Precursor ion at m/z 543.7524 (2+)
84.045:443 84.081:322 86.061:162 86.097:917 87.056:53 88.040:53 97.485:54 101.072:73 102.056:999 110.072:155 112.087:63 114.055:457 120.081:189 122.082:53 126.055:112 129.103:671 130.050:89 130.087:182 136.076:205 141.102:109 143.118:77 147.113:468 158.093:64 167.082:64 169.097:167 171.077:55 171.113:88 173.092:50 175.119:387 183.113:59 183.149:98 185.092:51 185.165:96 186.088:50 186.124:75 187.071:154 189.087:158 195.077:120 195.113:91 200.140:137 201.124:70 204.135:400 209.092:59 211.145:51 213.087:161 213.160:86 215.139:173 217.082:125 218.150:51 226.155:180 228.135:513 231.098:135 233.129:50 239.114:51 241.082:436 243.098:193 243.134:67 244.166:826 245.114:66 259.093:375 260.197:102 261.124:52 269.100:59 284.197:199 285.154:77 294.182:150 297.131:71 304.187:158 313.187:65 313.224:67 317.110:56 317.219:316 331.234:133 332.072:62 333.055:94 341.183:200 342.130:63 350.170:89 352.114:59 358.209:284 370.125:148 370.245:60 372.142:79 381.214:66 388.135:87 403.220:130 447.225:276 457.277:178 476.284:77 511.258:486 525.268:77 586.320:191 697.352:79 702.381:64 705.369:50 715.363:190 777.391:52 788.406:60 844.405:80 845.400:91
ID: (+42.01)-AEEEEVNPK
Estimated confidence: confident
Elemental formula: C45H71N11O20 | Monoisotopic mass: 1085.4877 Da | Mass error: +2.4 ppm | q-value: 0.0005 | Measured neutral mass: 1085.490 Da | Residues whose order the peaks leave open: none
Annotated peaks:
imm. E: 102.056
y2+: 244.166
y1-H2O+: 129.103
y1+: 147.113
b1+: 114.055
imm. E-H2O: 84.045
imm. K-NH3: 84.081
y3+: 358.209
y3-NH3+: 341.183
b2+: 243.098
y5+: 586.320
y6+: 715.363
y1-NH3+: 130.087
y2-H2O+: 226.155
y4+: 457.277
a1+: 86.061
int(EEE-H2O): 370.125
int(EEE): 388.135
y7+: 844.405
y6-H2O+: 697.352
b3+: 372.142
y5-NH3++: 285.154
imm. N: 87.056

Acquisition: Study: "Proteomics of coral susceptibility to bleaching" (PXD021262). The proteins were cleaved with trypsin. MS/MS on Q Exactive, fragmentation by HCD.